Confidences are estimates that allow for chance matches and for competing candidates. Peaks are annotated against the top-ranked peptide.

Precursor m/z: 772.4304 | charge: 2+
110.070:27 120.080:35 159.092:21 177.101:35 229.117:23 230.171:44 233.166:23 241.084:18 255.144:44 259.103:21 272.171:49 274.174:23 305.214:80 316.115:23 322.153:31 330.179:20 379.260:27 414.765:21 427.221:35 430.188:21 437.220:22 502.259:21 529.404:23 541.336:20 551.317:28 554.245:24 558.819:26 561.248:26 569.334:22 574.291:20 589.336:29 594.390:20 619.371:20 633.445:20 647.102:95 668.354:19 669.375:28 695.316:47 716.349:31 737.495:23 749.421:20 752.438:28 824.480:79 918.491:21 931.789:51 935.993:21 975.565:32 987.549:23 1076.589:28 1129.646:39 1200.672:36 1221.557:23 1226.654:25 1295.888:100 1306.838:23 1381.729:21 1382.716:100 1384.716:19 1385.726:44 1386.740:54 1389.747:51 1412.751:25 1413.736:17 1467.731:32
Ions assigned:
272.171	y2 +PR
1076.589	y9
569.334	b2 +(tmtpro)-YT
824.480	b5 +AIA
987.549	b6 +Y
255.144	y2-NH3
551.317	b2-H2O
541.336	a2
159.092	Imm-W
305.214	cleaved tag
Putative IDs:
#1 (tmtpro)-YTAIAYWVPR [98%]
Mods: a TMTpro tag on the N-terminus
Chemical formula: C69[13C]7H111N15[15N]2O17
Calculated mass: 1542.8519 Da
Error: -3.7 ppm
Matched intensity: 19%
Cleavages seen: 5 of 9
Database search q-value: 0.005
Protein: HLA class II histocompatibility antigen, DM alpha chain (HLA-DMA, P28067)
Protein positions: 211-220
Organism: Homo sapiens
Measured neutral mass: 1542.846 Da
Order not shown by the fragments: A3-A5, W7-V8, P9-R10

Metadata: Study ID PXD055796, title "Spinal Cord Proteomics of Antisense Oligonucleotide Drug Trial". The sample analysed here came from Homo sapiens. Recorded for this sample: run type: fraction series; material: spinal cord tissue; extract: high-pH reversed-phase peptide fraction; fraction: 25. Protease: trypsin. The spectra come from Orbitrap Astral, and fragmentation was by HCD.